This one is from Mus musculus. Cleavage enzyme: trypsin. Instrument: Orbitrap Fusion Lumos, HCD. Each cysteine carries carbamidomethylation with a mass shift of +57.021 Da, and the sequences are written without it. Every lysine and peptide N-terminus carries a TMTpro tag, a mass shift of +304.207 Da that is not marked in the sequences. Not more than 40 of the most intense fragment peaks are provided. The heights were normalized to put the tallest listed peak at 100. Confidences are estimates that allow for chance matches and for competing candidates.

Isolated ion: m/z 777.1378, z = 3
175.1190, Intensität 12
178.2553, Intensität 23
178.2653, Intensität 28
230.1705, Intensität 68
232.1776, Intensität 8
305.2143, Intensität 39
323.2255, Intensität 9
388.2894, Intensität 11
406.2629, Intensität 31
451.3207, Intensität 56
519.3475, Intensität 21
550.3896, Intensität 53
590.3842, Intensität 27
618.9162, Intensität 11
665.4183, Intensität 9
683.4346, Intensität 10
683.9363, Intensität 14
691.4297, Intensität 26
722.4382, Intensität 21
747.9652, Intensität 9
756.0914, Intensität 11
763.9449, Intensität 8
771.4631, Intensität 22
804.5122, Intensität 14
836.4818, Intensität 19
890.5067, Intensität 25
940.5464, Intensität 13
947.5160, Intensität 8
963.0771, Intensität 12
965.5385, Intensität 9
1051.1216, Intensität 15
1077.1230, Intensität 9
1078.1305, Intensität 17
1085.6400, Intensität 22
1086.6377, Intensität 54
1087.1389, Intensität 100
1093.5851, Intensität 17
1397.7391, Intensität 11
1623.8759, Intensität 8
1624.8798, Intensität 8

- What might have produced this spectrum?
  TLATIKEQNGDVK
Chance of being right: 99%
Also possible: nothing close

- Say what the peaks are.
  451.3207 = y1, 550.3896 = y2, 665.4183 = y3, 722.4382 = y4, 836.4818 = y5, 1093.5851 = y7, 406.2629 = b1, 519.3475 = b2, 590.3842 = b3, 691.4297 = b4, 804.5122 = b5, 618.9162 = b6++, 683.4346 = b7++, 890.5067 = b11++, 947.5160 = y6-NH3, 771.4631 = p-NH3+++, 305.2143 = tag ion, 683.9363 = b7++ M+1

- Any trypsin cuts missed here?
  The count is 1, after K6.